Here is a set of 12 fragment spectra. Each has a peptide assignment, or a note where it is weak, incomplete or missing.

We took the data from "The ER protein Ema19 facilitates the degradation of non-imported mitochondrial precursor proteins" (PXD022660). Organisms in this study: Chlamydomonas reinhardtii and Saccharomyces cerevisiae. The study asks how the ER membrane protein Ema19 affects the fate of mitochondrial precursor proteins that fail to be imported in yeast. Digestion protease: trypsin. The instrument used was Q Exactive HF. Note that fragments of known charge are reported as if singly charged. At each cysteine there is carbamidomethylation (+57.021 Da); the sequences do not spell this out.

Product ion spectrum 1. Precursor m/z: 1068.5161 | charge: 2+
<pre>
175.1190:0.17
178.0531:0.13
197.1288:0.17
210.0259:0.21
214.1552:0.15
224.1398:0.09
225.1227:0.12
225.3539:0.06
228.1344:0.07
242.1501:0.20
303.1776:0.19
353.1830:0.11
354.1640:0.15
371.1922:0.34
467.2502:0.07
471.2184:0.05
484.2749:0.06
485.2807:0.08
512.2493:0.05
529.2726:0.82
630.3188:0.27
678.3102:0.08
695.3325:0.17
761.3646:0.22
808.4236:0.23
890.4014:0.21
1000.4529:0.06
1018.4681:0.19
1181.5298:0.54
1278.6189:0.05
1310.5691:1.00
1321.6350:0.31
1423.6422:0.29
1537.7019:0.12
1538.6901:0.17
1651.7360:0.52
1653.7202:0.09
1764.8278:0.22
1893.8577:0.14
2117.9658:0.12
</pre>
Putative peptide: QLEINNIEYQEMTPEQR as its M+1 isotope, probability 0.90
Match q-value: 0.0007 | Organism: Saccharomyces cerevisiae
Matched peaks: y1 175.12, a2 214.16, b2-H2O 224.14, b2-NH3 225.12, int(IN) 228.13, b2 242.15, y2 303.18, b3-H2O 353.18, b3-NH3 354.16, b3 371.19, b4-NH3 467.25, int(EINN) 471.22, b4 484.27, y4-NH3 512.25, y4 529.27, y5 630.32, b6-NH3 695.33, y6 761.36, b7-NH3 808.42, y7 890.40, y8-H2O 1000.45, y8 1018.47, y9 1181.53, y10 1310.57, y11 1423.64, y12 1537.70, y13 1651.74, y14 1764.83, y15 1893.86

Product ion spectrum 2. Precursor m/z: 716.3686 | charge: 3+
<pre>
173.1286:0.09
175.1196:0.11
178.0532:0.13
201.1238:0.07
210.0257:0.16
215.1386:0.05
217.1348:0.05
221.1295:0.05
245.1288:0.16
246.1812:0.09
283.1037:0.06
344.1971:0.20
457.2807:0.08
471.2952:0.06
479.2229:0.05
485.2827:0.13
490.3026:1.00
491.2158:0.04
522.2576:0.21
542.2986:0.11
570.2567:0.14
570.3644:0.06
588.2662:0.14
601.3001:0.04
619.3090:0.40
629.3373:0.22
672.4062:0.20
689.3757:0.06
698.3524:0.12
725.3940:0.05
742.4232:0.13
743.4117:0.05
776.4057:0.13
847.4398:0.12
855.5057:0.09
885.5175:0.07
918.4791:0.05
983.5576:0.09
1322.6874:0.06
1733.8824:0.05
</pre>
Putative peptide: QGNITFSDDGKQLLSPVGNR as its M+1 isotope, probability 0.90
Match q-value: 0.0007 | Organism: Saccharomyces cerevisiae
Matched peaks: y1 175.12, b3-NH3 283.10, y5 542.30, y6 629.34, y7-NH3 725.39, y7 742.42, y8 855.51, y9 983.56, y16 1733.88

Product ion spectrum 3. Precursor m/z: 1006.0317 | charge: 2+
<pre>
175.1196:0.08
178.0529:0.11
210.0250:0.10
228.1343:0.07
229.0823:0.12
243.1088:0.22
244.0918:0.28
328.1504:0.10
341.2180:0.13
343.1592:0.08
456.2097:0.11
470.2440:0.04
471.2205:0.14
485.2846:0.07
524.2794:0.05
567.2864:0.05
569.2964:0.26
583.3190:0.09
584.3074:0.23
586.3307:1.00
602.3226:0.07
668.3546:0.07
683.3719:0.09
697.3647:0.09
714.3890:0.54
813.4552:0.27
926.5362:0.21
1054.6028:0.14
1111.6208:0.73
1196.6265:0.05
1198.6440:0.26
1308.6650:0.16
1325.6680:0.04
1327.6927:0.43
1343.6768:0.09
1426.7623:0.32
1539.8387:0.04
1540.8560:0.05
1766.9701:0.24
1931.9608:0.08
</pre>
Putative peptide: AAAELQSRHMESLQAVLR as its M+1 isotope, probability 0.55
Matched peaks: y1 175.12, b4 343.16, b6-NH3 567.29, y10-H2O²⁺ 583.32, b6 584.31, y12 1426.76

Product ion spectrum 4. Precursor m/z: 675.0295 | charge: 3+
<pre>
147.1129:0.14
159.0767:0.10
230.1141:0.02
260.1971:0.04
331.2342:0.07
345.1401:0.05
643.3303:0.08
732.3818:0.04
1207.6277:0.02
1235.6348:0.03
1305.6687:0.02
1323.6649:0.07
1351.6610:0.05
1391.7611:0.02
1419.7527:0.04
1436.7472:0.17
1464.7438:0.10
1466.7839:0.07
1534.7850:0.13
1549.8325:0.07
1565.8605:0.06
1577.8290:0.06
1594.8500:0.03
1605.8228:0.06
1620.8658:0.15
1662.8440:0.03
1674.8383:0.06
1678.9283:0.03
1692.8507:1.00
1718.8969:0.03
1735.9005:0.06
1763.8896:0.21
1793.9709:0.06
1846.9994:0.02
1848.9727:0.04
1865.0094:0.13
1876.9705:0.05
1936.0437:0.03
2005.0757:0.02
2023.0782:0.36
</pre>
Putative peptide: no reliable match

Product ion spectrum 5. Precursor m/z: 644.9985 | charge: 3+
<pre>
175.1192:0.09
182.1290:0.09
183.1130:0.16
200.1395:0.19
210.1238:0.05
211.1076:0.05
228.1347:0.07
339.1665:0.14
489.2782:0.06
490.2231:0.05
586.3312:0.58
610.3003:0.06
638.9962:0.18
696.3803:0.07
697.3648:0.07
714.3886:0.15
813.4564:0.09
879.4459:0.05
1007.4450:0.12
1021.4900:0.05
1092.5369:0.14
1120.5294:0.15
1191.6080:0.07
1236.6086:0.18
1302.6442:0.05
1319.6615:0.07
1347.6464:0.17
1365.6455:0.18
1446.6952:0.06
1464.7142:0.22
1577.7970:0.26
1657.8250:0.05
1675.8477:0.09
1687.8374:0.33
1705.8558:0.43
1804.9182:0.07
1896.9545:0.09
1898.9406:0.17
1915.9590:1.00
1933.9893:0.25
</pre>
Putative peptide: no confident match

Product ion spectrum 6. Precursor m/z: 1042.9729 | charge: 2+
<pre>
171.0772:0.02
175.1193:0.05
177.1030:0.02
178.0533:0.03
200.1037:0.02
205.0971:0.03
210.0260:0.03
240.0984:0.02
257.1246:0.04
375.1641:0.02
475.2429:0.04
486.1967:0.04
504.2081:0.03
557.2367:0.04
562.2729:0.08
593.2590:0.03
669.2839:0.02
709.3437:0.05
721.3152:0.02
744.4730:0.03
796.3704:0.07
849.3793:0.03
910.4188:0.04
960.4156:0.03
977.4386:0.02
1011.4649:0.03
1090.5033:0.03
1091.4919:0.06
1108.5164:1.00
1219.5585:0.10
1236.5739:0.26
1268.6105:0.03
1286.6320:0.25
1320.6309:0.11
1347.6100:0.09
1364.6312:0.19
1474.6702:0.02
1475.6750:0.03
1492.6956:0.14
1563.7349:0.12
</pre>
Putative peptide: GFSTEAQQQPTNSFSGGWR, probability 0.99
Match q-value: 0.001 | Organism: Saccharomyces cerevisiae
Matched peaks: y1 175.12, a2 177.10, int(AQ) 200.10, b2 205.10, int(QQ) 257.12, b4-H2O 375.16, y4 475.24, b5-H2O 504.21, y5 562.27, b6 593.26, y6 709.34, b7 721.32, y7 796.37, b8 849.38, y8 910.42, b9-NH3 960.42, b9 977.44, y9 1011.46, y10-H2O 1090.50, y10-NH3 1091.49, y10 1108.52, y11-NH3 1219.56, y11 1236.57, y12-NH3 1347.61, y12 1364.63, y13-H2O 1474.67, y13-NH3 1475.68, y13 1492.70, y14 1563.73

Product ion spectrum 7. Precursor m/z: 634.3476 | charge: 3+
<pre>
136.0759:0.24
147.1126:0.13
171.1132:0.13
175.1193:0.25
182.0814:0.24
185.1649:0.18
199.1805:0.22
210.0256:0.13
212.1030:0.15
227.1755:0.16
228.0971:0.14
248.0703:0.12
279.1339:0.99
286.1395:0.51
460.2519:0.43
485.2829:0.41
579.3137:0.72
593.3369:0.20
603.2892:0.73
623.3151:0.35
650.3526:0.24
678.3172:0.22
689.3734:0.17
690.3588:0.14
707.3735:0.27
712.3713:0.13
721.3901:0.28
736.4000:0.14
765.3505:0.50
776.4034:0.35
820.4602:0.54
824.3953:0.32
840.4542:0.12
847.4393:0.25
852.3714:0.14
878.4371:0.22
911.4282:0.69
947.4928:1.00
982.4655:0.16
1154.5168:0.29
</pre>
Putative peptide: KGGPATAEKLPNIYPSTR as its M+1 isotope, probability 0.90
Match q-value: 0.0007 | Organism: Saccharomyces cerevisiae
Matched peaks: Y immonium 136.08, y1 175.12, int(GGP) 212.10, int(PST) 286.14, y4 460.25, y5 623.32, y11-H2O²⁺ 650.35, y6 736.40, b9 840.45, y8 947.49

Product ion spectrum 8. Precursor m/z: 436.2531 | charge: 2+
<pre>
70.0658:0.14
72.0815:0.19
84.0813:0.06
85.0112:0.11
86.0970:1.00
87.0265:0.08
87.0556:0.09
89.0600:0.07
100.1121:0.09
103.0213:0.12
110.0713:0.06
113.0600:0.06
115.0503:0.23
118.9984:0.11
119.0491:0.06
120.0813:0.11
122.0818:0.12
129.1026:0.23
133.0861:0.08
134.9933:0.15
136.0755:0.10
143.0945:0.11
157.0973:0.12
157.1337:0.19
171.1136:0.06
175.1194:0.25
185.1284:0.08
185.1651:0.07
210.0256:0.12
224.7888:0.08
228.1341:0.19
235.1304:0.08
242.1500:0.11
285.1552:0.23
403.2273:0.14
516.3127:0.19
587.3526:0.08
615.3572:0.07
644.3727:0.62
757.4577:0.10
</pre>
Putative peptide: [Carbamyl]-ALGALVER, probability 0.80 or GGLGAVELR, probability 0.05
Matched peaks (top candidate): V immonium 72.08, L/I immonium 86.10, a1 87.06, b1 115.05, int(AL-CO) 157.13, int(LG) 171.11, y1 175.12, int(AL) 185.13, b2 228.13, int(LGA) 242.15, b3 285.16, y3 403.23, y4 516.31, y5 587.35, y6 644.37, y7 757.46

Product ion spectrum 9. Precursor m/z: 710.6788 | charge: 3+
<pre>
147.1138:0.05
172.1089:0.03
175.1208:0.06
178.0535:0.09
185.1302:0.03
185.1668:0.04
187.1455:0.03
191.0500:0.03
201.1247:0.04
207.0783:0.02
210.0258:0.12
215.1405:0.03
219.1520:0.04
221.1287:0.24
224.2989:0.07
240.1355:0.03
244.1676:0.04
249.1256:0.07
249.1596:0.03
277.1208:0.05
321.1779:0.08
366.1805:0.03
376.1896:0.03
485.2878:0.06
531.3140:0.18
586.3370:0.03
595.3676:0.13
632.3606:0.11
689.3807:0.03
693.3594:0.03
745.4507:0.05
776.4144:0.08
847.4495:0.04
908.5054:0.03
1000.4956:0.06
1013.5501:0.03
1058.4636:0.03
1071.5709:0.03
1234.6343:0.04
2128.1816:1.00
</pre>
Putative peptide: TFEEMEKYYYITPISSK as its M+1 isotope, probability 0.99
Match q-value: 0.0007 | Organism: Saccharomyces cerevisiae
Matched peaks: y1 147.11, a2 221.13, b2 249.13, y3 321.18, y5 531.31, y6 632.36, y7 745.45, y8 908.51, b8 1058.46, y9 1071.57, y10 1234.63

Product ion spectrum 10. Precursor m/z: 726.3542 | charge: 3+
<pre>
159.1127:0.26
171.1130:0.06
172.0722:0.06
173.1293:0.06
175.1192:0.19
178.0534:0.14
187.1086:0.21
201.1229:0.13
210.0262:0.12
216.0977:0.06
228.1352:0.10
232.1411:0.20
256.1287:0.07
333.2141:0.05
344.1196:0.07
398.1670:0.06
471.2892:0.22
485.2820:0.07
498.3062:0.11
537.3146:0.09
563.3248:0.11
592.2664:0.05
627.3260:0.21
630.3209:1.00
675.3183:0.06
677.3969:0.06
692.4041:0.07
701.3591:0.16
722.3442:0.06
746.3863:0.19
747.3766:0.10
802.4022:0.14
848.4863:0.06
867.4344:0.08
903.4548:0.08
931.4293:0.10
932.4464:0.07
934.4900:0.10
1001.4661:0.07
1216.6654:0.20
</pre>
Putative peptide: DGNGVSQLKDSTATTAPVSDGR as its M+1 isotope, probability 0.90
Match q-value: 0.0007 | Organism: Saccharomyces cerevisiae
Matched peaks: y1 175.12, y2 232.14, b4 344.12, y6 630.32, y7 701.36, y8 802.40, y17²⁺ 867.43, y9 903.45, b21²⁺ 1001.47

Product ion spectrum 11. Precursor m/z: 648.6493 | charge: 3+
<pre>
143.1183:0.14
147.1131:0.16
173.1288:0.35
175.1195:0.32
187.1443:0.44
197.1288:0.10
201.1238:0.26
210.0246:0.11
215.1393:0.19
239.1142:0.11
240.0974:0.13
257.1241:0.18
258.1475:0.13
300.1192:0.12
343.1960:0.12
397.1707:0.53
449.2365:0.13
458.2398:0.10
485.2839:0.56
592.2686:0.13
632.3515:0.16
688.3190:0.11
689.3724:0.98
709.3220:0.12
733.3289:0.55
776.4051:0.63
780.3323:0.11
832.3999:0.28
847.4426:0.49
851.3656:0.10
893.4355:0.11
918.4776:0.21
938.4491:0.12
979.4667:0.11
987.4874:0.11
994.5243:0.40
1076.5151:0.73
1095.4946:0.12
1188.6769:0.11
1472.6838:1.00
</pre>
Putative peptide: TLQQPPSDPFVGSMHSSK as its M+1 isotope, probability 0.99
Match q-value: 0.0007 | Organism: Saccharomyces cerevisiae
Matched peaks: y1 147.11, a2 187.14, b2-H2O 197.13, b2 215.14, int(PSD) 300.12, b3 343.20, int(PPSD) 397.17, y4 458.24, y13²⁺ 688.32, y7 733.33, y8 832.40, y9 979.47, y10 1076.52, y14 1472.68

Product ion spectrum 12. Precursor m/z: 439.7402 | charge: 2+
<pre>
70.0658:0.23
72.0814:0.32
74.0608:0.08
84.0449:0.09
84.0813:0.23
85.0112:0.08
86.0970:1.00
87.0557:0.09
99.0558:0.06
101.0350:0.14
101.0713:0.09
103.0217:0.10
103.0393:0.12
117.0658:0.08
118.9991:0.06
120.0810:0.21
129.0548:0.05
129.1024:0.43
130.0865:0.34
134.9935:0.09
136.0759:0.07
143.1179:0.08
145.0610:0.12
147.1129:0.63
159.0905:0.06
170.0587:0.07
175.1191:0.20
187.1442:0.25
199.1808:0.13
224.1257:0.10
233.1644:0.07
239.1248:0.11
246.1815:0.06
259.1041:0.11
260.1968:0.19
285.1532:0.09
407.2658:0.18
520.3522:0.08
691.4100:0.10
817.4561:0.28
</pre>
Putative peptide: [Carbamyl]-GSGNIFIK, probability 0.85
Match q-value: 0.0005 | Organism: Saccharomyces cerevisiae
Matched peaks: K-NH3 immonium 84.08, L/I immonium 86.10, N immonium 87.06, b1 101.04, int(SG-CO) 117.07, F immonium 120.08, y1-H2O 129.10, y1-NH3 130.09, int(SG) 145.06, y1 147.11, b2-H2O 170.06, int(SGN) 259.10, y2 260.20, y3 407.27, y4 520.35, y6 691.41